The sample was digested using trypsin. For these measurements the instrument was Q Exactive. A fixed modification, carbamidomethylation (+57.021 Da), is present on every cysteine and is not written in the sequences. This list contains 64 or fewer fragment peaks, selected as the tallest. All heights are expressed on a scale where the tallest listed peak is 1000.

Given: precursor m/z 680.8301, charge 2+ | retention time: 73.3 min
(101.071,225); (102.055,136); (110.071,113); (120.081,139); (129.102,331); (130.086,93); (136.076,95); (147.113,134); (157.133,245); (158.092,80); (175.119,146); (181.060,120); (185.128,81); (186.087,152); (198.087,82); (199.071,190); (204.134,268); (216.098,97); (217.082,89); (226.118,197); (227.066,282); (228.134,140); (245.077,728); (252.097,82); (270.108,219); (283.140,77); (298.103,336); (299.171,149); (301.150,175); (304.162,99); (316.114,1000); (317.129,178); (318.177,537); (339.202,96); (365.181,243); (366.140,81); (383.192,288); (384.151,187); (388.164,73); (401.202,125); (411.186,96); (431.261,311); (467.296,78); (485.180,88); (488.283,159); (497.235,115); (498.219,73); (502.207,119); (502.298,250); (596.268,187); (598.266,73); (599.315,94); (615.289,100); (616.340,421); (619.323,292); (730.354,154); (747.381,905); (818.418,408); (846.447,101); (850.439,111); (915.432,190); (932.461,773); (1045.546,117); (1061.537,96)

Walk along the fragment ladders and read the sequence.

The precursor ion at m/z 680.8301 carries charge 2+, so its neutral mass is 1359.646 Da.

Here is the y series, read from the C-terminus and starting from water plus a proton (19.018):
y1 147.113: +128.095 = K
y2 204.134: +57.021 = G
y3 318.177: +114.043 = N
y4 431.261: +113.084 = L/I
y5 502.298: +71.037 = A
y6 616.340: +114.042 = N
y7 747.381: +131.041 = M
y8 818.418: +71.037 = A
y9 932.461: +114.043 = N
y10 1045.546: +113.085 = L/I
Gap between the last y ion and the whole peptide (MH+): 315.11 = maybe E + W; order not shown

In the b series, reading runs from the N-terminus and begins at a proton (1.007):
b2 245.077: +244.070 = maybe D + E, or M(+15.99) + P; order not shown
b3 316.114: +71.037 = A

That gives <244.070>ALNAMNALNGK; these steps do not settle the rest. I and L are not distinguished.

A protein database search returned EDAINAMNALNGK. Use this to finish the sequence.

ED accounts for the 244.070 gap (calc. 244.070).
Calculated mass 1359.645 Da; observed 1359.646 Da.

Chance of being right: 99%
Peak labels: 102.055 a1, 129.102 y1-H2O, 130.086 y1-NH3, 147.113 y1, 157.133 internal AI-CO, 158.092 internal NA-CO, 185.128 internal AI, 186.087 internal NA, 204.134 y2, 217.082 a2, 227.066 b2-H2O, 228.134 internal IN, 245.077 b2, 298.103 b3-H2O, 299.171 internal AIN, 301.150 y3-NH3, 316.114 b3, 317.129 internal NAM, 318.177 y3, 388.164 internal AMNA, 401.202 y8-NH3 2+, 411.186 b4-H2O, 431.261 y4, 502.298 y5, 596.268 b6-H2O, 599.315 y6-NH3, 616.340 y6, 730.354 y7-NH3, 747.381 y7, 818.418 y8, 915.432 y9-NH3, 932.461 y9, 1045.546 y10
Another precursor seems to contribute: EGSQLKPQIQSVQMAIER, 3+, precursor 681.36. Ions: 175.119 y1, 304.162 y2, 488.283 y4, 619.323 y5, 846.447 y7, 1061.537 y9